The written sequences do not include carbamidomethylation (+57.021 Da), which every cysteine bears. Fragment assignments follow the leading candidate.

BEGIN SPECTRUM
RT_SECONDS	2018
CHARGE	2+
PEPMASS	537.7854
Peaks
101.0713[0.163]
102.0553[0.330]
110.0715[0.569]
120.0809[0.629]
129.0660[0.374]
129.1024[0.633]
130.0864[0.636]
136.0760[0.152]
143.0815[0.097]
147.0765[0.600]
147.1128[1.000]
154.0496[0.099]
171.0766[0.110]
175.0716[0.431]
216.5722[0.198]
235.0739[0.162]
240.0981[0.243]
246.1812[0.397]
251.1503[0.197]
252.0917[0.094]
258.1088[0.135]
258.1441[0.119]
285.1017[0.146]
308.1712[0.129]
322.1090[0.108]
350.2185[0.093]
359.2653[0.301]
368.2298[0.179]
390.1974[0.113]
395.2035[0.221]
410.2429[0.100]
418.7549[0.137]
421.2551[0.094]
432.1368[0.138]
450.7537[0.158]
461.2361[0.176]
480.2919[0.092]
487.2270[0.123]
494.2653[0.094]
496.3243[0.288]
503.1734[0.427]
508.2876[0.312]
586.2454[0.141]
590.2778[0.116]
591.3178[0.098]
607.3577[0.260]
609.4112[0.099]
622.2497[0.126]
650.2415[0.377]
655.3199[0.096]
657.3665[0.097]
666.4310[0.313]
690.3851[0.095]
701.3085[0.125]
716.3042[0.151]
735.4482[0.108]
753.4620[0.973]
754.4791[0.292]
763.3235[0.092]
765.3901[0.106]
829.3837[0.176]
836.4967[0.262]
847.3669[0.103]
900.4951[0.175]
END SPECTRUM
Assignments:
110.07  imm H
129.10  y1-H2O
130.09  y1-NH3
147.08  a2
147.11  y1
175.07  b2
235.07  internal SM[Oxidation]
246.18  y2
251.15  internal LH
258.11  b3-CH4SO
258.14  internal SGL
308.17  internal GLH
322.11  b3
350.22  internal HLV
359.27  y3
368.23  y7-H2O^2+
395.20  internal SGLH
418.75  y8-CH4SO^2+
421.26  internal GLHL
450.75  y8^2+
494.27  y9^2+
496.32  y4
609.41  y5
666.43  y6
716.30  b7
735.45  y7-H2O
753.46  y7
765.39  b8-CH4SO
829.38  b8
836.50  y8-CH4SO
900.50  y8
Top hit: SSM[Oxidation]SGLHLVK [99%]
Modifications: oxidation on M3 | Chemical formula: C45H79N13O15S | Matched intensity: 60% | Bond coverage: 9 of 9 | Protein match: Acetyl-CoA carboxylase 1 (ACACA, Q13085) | Protein positions: 77-86 | Protein's organism: Homo sapiens | Residues whose order the peaks leave open: none
Further peaks fit a co-eluting peptide: HM[Oxidation]M[Oxidation]AFIEQEANEK (3+, m/z 537.24): b2 285.10, y3 390.20, b3 432.14, y4 461.24, b4 503.17, y5 590.28, b5 650.24, b6 763.32

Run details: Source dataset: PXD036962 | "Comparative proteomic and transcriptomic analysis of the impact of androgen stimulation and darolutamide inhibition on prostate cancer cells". The sample is from Homo sapiens. Sample details: strain: VCaP; material: prostate cancer cell line. Enzyme used for proteolysis: trypsin. Precursors were fragmented using HCD; instrument: Q Exactive Plus.